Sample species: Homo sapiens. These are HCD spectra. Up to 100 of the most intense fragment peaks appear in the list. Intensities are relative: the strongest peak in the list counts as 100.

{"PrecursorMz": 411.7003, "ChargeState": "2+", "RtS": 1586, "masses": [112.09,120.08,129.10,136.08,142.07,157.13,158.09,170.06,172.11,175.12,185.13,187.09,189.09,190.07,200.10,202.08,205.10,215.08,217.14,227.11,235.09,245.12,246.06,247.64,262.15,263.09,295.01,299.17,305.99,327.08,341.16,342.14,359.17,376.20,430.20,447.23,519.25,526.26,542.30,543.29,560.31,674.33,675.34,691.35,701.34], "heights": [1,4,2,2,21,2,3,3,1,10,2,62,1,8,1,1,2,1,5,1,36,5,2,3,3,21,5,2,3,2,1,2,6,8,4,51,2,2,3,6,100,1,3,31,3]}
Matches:
1. MMIANSR, 99%
Matched intensity: 67%
Source protein: Partitioning defective 6 homolog beta (PARD6B, Q9BYG5)
Residues: 234-240
Species: Homo sapiens
Measured neutral mass: 821.386 Da
Assigned peaks:
imm R-NH3: 112.09
internal-IA-CO: 157.13
y1-NH3: 158.09
y1: 175.12
internal-IA: 185.13
internal-NS: 202.08
a2: 235.09
y2-NH3: 245.12
y2: 262.15
b2: 263.09
internal-IAN: 299.17
y3-NH3: 359.17
y3: 376.20
y4-NH3: 430.20
y4: 447.23
y5-H2O: 542.30
y5-NH3: 543.29
y5: 560.31
y6-NH3: 674.33
y6: 691.35